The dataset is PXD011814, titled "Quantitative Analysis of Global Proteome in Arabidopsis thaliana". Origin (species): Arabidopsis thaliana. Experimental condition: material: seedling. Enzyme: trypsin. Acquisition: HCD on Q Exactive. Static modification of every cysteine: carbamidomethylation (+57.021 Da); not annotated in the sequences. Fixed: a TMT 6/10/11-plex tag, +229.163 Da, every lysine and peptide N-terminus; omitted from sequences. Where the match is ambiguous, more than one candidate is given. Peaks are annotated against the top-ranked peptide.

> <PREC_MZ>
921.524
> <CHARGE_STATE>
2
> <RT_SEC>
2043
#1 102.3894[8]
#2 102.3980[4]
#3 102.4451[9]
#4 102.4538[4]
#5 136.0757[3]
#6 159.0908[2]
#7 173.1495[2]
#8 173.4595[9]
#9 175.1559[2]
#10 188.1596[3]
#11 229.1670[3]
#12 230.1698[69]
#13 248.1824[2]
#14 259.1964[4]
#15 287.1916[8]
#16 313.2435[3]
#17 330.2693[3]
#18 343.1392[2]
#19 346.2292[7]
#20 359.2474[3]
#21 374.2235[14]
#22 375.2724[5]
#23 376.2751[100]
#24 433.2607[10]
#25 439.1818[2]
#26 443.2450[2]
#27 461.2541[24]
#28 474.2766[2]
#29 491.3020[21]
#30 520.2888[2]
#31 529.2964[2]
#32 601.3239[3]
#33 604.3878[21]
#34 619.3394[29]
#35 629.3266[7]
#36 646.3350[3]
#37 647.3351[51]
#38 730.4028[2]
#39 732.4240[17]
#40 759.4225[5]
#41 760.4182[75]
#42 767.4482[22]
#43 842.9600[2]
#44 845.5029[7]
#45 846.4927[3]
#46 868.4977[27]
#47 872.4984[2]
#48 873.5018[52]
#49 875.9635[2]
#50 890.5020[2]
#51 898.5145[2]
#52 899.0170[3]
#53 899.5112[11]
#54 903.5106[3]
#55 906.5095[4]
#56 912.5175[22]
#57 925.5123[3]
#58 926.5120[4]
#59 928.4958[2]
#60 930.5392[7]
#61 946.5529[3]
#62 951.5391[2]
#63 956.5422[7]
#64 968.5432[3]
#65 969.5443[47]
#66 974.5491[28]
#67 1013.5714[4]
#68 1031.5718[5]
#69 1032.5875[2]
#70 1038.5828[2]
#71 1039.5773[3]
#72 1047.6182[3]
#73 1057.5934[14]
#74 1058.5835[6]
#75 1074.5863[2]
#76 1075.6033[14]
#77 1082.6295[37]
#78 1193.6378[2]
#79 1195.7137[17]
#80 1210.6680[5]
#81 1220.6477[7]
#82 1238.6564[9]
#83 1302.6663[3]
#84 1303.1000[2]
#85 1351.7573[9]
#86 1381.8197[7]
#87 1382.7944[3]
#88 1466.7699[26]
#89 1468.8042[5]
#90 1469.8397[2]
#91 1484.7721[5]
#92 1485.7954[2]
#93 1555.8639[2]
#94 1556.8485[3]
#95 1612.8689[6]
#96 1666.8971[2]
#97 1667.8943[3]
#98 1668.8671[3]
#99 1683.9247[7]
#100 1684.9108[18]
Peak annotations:
Y immonium	136.08
W immonium	159.09
tag ion	230.17
a1	259.20
b1	287.19
a2	346.23
y1-NH3	359.25
b2	374.22
y1	376.28
a3	433.26
b3-H2O	443.25
b3	461.25
y2-NH3	474.28
y2	491.30
y3	604.39
a4	619.34
b4-H2O	629.33
b4	647.34
a5	732.42
b5	760.42
y4	767.45
a6	845.50
y5	868.50
b6	873.50
parent-H2O++	912.52
a7	946.55
y6-H2O	951.54
b7-H2O	956.54
y6	969.54
b7	974.55
b8-H2O	1057.59
b8	1075.60
y7	1082.63
y8	1195.71
a9	1210.67
b9-H2O	1220.65
b9	1238.66
b11	1466.77
y11	1555.86
First choice: GSSWLLTTYLDK, 99%
Modifications: only the fixed ones; Matched intensity: 77%; Bond coverage: 11 of 11; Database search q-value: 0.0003; From protein: Probable plastid-lipid-associated protein 3, chloroplastic (PAP3, O82291); Residues: 341-352; Taxon: Arabidopsis thaliana; Measured neutral mass: 1841.033 Da; Stretches of unproven order: none